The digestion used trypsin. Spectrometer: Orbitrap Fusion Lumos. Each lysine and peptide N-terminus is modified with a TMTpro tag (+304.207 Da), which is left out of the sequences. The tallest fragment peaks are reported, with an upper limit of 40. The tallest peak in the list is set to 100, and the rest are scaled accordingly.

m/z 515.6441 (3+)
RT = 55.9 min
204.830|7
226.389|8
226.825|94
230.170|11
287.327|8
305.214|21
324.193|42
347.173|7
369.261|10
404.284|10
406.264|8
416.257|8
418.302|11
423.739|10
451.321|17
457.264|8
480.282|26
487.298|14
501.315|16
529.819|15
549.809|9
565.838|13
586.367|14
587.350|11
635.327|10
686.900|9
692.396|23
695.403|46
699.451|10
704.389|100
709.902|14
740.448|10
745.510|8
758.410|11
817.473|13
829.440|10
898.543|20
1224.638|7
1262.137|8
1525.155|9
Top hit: RADAGAIVAQLR, probability 0.90
Modifications: only the fixed ones | Monoisotopic mass: 1543.9119 Da | Bond coverage: 5 of 11 | Stretches of unproven order: R1-D3, A4-A6, Q10-R12
Annotated peaks:
204.830|7 none
226.389|8 none
226.825|94 none
230.170|11 none
287.327|8 none
305.214|21 whole tag
324.193|42 b3^2
347.173|7 none
369.261|10 none
404.284|10 none
406.264|8 none
416.257|8 y3
418.302|11 none
423.739|10 b6^2
451.321|17 none
457.264|8 none
480.282|26 b7^2
487.298|14 y4
501.315|16 none
529.819|15 b8^2
549.809|9 none
565.838|13 none
586.367|14 y5
587.350|11 none
635.327|10 none
686.900|9 none
692.396|23 none
695.403|46 none
699.451|10 y6
704.389|100 none
709.902|14 none
740.448|10 none
745.510|8 none
758.410|11 b5-NH3
817.473|13 none
829.440|10 b6-NH3
898.543|20 y9
1224.638|7 none
1262.137|8 none
1525.155|9 none